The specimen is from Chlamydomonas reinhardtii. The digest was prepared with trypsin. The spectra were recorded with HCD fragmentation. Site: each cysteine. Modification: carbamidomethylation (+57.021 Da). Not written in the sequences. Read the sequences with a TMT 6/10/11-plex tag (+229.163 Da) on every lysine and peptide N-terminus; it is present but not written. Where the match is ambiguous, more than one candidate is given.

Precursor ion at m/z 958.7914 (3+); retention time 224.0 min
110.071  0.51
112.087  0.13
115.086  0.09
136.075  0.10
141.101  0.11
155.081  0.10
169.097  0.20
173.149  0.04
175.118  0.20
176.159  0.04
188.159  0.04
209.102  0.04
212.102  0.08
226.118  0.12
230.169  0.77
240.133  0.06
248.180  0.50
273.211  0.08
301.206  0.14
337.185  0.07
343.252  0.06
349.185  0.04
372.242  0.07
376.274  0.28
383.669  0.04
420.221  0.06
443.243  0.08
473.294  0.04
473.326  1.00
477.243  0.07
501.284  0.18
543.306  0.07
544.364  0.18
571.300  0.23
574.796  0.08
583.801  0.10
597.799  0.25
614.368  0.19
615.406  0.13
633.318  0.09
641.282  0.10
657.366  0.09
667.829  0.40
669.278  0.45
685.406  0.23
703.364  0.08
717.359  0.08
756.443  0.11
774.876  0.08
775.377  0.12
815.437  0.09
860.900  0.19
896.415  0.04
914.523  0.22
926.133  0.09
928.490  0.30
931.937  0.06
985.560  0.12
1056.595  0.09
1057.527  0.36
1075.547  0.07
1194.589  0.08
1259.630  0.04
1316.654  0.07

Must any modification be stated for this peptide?
Yes, the peptide is modified: phosphorylation on S12.

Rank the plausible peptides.
AAELAAGDEHAS[+79.9663]VDGDAAGGGGAAAPK (confidence 99%)

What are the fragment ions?
110.071 is imm(H), 141.101 is int. AP-CO, 169.097 is int. AP, 209.102 is int. HA, 230.169 is tag ion, 240.133 is int. AAP, 273.211 is a1, 301.206 is b1, 372.242 is b2, 376.274 is y1, 473.294 is a3, 473.326 is y2, 501.284 is b3, 544.364 is y3, 597.799 is b10²⁺, 614.368 is b4, 615.406 is y4, 633.318 is b11²⁺, 667.829 is b12-H3PO4²⁺, 685.406 is b5, 717.359 is b13-H3PO4²⁺, 756.443 is b6, 774.876 is b14-H3PO4²⁺, 775.377 is b14-H3PO4²⁺ 13C, 860.900 is b16-H3PO4²⁺, 896.415 is b17-H3PO4²⁺, 914.523 is y9, 926.133 is precursor-H3PO4³⁺, 928.490 is b8, 931.937 is b18-H3PO4²⁺, 985.560 is y10, 1056.595 is y11, 1057.527 is b9, 1194.589 is b10